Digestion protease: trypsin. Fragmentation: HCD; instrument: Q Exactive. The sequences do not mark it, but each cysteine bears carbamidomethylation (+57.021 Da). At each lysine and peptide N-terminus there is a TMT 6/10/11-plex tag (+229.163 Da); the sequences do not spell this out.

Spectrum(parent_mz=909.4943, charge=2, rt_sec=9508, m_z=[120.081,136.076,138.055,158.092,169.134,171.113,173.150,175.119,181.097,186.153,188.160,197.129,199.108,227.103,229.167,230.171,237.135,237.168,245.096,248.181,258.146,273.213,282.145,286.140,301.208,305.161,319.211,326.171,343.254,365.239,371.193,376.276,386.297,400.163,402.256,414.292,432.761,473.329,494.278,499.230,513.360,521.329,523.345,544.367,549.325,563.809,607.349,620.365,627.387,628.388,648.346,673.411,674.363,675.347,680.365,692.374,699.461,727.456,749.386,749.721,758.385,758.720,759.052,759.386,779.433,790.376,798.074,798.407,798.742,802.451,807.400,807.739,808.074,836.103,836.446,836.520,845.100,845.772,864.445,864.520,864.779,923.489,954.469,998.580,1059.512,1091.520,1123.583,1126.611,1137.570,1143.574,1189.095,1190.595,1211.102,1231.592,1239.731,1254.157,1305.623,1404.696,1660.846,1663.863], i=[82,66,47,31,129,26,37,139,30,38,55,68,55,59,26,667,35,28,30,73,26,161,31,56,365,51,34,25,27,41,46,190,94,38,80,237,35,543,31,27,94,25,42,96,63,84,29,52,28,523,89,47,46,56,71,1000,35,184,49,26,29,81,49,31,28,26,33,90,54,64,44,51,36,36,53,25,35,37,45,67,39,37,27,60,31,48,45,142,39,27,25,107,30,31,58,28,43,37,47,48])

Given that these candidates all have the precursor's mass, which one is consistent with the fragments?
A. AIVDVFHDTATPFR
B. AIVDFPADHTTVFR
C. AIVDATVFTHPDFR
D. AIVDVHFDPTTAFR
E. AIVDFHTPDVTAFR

D
Series b and y, matched ions: 15 for A, 9 for B, 9 for C, 18 for D and 10 for E.

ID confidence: 99%
Assigned peaks:
imm. F 120.081
y1-17 158.092
int(PT-28) 171.113
y1 175.119
int(PT-18) 181.097
int(PT) 199.108
whole tag 230.171
int(VH) 237.135
a1 273.213
b1 301.208
y2-17 305.161
int(PTTA) 371.193
a2 386.297
int(HFD) 400.163
b2 414.292
y4 494.278
int(DVHF) 499.230
b3 513.360
b8^2 563.809
b4 628.388
y6-18 674.363
y6-17 675.347
y6 692.374
a5 699.461
b5 727.456
y13^2 759.386
y7-17 790.376
y7 807.400
a6 836.520
b6 864.520
y8 954.469
y9 1091.520
b8 1126.611
y10 1190.595
y11 1305.623
y12 1404.696